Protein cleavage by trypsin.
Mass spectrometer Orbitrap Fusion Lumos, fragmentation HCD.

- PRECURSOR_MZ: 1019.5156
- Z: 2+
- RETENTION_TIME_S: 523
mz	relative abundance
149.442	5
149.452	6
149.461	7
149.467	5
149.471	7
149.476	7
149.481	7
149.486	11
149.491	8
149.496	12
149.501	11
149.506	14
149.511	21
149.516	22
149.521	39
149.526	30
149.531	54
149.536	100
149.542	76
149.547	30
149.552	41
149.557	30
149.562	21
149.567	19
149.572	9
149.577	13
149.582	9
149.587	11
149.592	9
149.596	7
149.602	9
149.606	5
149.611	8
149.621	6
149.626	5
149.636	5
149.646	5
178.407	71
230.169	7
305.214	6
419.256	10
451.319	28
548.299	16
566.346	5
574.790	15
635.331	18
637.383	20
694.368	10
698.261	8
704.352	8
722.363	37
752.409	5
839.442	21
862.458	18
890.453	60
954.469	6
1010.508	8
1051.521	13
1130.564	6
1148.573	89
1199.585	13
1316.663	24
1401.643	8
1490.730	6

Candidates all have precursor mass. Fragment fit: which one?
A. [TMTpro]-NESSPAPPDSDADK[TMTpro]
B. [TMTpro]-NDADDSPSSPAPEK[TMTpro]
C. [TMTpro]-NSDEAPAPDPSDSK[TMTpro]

A. Matched b and y ions per candidate: 18 for A, 2 for B and 2 for C.

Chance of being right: 0.99
Fragment assignments: 451.319 [y1+] | 566.346 [y2+] | 637.383 [y3+] | 752.409 [y4+] | 839.442 [y5+] | 954.469 [y6+] | 1051.521 [y7+] | 1148.573 [y8+] | 574.790 [y8++] | 1316.663 [y10+] | 1490.730 [y12+] | 419.256 [b1+] | 548.299 [b2+] | 635.331 [b3+] | 722.363 [b4+] | 890.453 [b6+] | 1199.585 [b9+] | 1401.643 [b11+] | 1130.564 [y8-H2O+] | 704.352 [b4-H2O+] | 694.368 [a4+] | 862.458 [a6+] | 1010.508 [precursor-H2O++] | 305.214 [tag ion]